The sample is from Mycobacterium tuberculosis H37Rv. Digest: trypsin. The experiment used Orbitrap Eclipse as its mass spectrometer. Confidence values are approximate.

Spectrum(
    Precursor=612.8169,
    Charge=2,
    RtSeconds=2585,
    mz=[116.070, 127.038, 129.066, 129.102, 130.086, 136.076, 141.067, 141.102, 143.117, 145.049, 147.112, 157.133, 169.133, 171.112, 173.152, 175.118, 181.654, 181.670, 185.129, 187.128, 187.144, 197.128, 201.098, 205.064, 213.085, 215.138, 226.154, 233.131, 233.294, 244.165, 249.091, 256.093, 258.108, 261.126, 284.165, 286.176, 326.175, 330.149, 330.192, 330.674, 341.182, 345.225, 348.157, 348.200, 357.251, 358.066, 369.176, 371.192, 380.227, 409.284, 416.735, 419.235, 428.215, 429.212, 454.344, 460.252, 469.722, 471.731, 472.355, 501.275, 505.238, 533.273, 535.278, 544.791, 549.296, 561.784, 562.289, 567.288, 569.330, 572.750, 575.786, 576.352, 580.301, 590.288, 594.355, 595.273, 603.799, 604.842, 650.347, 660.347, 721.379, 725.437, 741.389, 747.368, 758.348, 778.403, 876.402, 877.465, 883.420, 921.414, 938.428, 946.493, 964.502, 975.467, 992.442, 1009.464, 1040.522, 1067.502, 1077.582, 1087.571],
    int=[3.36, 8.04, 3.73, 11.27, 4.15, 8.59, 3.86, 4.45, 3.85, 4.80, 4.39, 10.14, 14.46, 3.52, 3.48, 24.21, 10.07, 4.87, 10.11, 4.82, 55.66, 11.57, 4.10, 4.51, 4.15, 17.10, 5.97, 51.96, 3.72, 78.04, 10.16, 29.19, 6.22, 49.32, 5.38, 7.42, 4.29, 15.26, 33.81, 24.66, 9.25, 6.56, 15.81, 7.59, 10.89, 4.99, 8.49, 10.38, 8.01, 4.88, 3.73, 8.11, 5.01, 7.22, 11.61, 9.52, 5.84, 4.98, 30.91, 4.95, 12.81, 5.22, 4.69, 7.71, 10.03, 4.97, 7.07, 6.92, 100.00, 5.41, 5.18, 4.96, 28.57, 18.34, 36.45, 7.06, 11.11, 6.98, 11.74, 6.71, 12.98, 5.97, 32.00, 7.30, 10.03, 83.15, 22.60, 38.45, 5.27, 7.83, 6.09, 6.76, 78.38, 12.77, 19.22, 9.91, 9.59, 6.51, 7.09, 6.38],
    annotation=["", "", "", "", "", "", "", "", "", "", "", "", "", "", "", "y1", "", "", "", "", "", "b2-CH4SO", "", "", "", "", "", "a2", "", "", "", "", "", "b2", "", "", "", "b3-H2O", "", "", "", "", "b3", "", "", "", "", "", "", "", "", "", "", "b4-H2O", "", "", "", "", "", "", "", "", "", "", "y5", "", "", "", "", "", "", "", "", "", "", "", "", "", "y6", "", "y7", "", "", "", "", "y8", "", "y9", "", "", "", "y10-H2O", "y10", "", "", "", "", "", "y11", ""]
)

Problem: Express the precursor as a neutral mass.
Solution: From (m/z − 1.00728) × 2 we get 1223.619 Da.

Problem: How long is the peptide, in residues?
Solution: 12 residues.

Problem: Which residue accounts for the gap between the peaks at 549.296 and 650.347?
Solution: Taking the difference yields 101.051, in agreement with threonine (T), residue mass 101.048.

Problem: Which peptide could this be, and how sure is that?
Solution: M[Oxidation]LSVGATTTATR (confidence 99%)

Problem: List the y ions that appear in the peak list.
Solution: y1, y5, y6, y7, y8, y9, y10 and y11.

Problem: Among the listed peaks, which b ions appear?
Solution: b2 and b3.

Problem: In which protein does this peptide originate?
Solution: Decaprenylphosphoryl-beta-D-ribose oxidase (dprE1, P9WJF1), residues 1 to 12.